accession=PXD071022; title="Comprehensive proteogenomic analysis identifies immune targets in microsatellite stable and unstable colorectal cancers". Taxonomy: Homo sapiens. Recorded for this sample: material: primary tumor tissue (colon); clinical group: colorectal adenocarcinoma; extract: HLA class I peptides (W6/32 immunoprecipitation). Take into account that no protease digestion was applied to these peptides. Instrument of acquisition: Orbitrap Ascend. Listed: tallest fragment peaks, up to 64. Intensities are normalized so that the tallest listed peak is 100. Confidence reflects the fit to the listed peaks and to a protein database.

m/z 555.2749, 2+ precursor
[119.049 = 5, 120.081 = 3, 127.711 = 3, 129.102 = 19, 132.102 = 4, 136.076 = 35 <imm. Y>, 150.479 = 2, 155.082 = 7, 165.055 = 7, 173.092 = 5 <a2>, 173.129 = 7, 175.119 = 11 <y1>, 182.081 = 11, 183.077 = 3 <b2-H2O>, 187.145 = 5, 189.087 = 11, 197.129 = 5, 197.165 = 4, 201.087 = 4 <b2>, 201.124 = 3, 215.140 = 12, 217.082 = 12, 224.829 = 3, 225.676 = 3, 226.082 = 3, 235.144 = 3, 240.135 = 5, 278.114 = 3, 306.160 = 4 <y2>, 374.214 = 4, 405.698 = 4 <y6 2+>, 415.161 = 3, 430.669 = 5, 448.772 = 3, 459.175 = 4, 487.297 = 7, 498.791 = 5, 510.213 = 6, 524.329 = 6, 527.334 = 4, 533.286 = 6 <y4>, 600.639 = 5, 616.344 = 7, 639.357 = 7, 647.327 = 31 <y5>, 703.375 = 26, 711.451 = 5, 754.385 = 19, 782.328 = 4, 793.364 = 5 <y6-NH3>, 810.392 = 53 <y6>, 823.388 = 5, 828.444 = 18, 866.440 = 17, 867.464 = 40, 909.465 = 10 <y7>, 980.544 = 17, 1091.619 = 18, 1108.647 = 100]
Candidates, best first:
- EAVYNNIMR 0.99
Formula: C47H76N14O15S; Theoretical neutral mass: 1108.5335 Da; Precursor error: +1.5 ppm; Cleavages seen: 6 of 8; From protein: Interferon-induced helicase C domain-containing protein 1 (IFIH1, Q9BYX4); Location: 451-459; Protein's organism: Homo sapiens; Measured neutral mass: 1108.535 Da